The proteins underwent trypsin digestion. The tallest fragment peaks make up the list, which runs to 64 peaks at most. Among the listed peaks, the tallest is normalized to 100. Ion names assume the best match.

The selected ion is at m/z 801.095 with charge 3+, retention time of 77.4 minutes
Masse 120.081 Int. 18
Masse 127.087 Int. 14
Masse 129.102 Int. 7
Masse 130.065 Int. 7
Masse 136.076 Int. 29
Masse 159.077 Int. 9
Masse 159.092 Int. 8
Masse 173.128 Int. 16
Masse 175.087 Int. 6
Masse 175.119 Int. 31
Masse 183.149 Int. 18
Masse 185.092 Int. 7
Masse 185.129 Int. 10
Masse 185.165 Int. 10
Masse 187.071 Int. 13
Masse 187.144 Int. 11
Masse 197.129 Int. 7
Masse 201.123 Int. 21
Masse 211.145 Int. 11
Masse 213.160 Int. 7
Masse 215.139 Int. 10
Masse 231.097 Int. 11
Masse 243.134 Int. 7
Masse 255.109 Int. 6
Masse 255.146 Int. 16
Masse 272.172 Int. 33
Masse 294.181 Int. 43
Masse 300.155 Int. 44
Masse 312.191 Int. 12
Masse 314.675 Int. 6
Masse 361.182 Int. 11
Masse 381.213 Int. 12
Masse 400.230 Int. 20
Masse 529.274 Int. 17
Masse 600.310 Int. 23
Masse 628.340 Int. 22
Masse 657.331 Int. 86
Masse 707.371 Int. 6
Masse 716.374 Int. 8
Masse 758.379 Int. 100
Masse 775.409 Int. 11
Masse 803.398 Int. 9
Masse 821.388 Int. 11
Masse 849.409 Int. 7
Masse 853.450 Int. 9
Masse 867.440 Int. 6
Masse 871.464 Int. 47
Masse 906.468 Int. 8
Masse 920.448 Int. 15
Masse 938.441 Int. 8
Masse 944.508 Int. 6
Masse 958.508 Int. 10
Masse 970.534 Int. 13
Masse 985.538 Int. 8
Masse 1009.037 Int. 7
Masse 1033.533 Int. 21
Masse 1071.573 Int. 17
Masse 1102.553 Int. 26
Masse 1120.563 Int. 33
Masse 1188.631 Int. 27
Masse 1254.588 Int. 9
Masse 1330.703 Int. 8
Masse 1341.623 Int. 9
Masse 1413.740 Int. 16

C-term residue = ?
R = arginine.

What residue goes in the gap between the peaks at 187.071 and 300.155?
Measured gap 113.084 versus residue mass 113.084: a match to leucine or isoleucine (L/I).

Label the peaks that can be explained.
159.08: a2; 173.13: internal-LS-CO; 175.12: y1; 183.15: internal-PI-CO; 185.09: internal-SP; 185.13: internal-AI; 185.17: internal-VL-CO; 187.07: b2; 187.14: internal-IT-CO; 197.13: internal-IT-H2O; 201.12: internal-LS; 211.15: internal-PI; 213.16: internal-VL; 215.14: internal-IT; 243.13: internal-IE; 255.15: y2-NH3; 272.17: y2; 294.18: internal-PIT-H2O; 300.16: b3; 312.19: internal-PIT; 400.23: y3; 529.27: y4; 600.31: y5; 657.33: y6; 707.37: b14-H2O 2+; 716.37: b14 2+; 758.38: y7; 853.45: y8-H2O; 871.46: y8; 920.45: b9; 970.53: y9; 1033.53: b10; 1071.57: y10; 1102.55: b11-H2O; 1120.56: b11; 1330.70: b13; 1413.74: b14-H2O

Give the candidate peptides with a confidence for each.
DAIEGPTHVLSPITVLTGAEQPR
Chance of being right: 99%

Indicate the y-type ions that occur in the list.
y1, y2, y3, y4, y5, y6, y7, y8, y9 and y10.

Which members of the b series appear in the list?
b2, b3, b9, b10, b11, b13 and b14.